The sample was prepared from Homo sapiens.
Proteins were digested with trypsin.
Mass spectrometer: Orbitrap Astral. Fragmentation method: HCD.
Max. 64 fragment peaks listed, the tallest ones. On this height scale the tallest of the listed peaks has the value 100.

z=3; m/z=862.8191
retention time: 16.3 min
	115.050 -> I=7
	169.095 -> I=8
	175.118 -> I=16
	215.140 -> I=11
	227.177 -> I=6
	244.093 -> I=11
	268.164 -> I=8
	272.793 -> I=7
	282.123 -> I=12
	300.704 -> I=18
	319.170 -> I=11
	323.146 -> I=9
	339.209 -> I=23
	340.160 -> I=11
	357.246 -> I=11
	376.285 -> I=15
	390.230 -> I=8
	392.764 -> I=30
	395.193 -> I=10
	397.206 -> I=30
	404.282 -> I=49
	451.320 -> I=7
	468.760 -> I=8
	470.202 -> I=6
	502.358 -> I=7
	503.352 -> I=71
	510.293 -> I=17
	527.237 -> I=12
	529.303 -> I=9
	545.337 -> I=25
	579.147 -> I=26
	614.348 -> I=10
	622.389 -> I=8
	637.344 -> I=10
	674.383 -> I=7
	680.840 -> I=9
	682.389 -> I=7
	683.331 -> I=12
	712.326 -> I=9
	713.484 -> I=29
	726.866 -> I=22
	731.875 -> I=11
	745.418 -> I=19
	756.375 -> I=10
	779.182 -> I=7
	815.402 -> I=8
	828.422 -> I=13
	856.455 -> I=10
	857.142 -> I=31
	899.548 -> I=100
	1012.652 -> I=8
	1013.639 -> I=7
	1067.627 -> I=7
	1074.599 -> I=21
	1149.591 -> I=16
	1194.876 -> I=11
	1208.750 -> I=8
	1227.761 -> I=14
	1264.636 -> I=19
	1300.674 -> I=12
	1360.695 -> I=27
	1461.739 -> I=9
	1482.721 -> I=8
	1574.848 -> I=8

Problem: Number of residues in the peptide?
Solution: 21 amino acid residues.

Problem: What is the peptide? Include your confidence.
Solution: (+304.21)-VVPLADIITPNQFEAELLSGR
Certainty: confident
Alternative assignments: n/a

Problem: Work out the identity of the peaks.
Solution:
175.118 y1+
215.140 internal IT
227.177 internal II
319.170 y3+
340.160 internal PNQ
376.285 a1+
397.206 internal PLAD
404.282 b1+
503.352 b2+
510.293 internal PLADI
545.337 y5+
674.383 y6+
680.840 y12++
713.484 b4+
745.418 y7+
856.455 y8-H2O+
857.142 p-NH3+++
899.548 b6+
1012.652 b7+
1149.591 y10+
1208.750 b9-H2O+
1360.695 y12+
1461.739 y13+
1574.848 y14+

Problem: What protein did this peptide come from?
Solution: Pyridoxal kinase (PDXK, O00764), residues 140 to 160.

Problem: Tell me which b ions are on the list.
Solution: b1, b2, b4, b6 and b7.

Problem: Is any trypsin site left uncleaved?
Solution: Missed cleavages: none.

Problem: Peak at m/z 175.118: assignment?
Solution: The ion observed at m/z 175.118 is y1+. It represents the last residue (R), charge 1+.